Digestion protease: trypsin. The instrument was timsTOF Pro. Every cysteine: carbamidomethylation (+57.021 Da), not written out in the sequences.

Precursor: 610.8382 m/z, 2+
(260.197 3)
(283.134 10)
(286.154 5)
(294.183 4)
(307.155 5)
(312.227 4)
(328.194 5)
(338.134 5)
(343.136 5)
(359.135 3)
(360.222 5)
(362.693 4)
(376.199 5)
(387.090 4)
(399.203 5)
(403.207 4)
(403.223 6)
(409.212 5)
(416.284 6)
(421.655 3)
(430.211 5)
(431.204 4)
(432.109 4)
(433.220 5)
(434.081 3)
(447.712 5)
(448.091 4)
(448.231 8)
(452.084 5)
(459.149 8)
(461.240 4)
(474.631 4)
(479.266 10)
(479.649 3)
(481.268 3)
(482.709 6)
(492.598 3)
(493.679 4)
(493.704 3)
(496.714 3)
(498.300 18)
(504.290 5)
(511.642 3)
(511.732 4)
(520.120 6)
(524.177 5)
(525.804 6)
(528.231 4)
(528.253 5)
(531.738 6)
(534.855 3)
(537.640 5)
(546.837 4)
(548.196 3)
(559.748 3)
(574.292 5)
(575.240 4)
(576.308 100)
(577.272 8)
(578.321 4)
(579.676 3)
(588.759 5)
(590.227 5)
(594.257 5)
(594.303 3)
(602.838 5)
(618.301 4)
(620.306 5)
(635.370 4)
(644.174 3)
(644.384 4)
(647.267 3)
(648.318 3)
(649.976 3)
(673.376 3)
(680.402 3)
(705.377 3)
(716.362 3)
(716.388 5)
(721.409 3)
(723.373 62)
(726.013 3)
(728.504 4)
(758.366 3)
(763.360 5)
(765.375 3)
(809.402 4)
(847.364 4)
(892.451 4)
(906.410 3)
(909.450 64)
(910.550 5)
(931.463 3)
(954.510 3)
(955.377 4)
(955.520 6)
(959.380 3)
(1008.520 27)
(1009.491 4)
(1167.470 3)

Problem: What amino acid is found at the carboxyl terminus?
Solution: Lysine, written K.

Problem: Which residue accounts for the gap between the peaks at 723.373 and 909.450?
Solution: The gap comes to 186.077. The residue that fits is tryptophan (W), residue mass 186.079.

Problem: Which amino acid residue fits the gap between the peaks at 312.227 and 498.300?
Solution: The spacing comes out at 186.073. That corresponds to tryptophan (W), residue mass 186.079.

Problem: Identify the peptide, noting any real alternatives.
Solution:
1) VLVWFPGGAFK: 99%

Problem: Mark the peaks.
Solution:
* 294.183 = y2
* 479.266 = y5
* 576.308 = y6
* 723.373 = y7
* 909.450 = y8
* 1008.520 = y9
* 312.227 = b3
* 498.300 = b4
* 892.451 = y8-17
* 286.154 = internal VW
* 431.204 = internal WFP
* 433.220 = internal VWF

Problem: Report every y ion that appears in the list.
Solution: y2, y5, y6, y7, y8 and y9.

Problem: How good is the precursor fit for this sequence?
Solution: By calculation the m/z is 610.8450, which means an error of -11.1 ppm.

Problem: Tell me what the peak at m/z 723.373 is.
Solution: m/z 723.373, ion y7, the last 7 residues (FPGGAFK), charge 1+.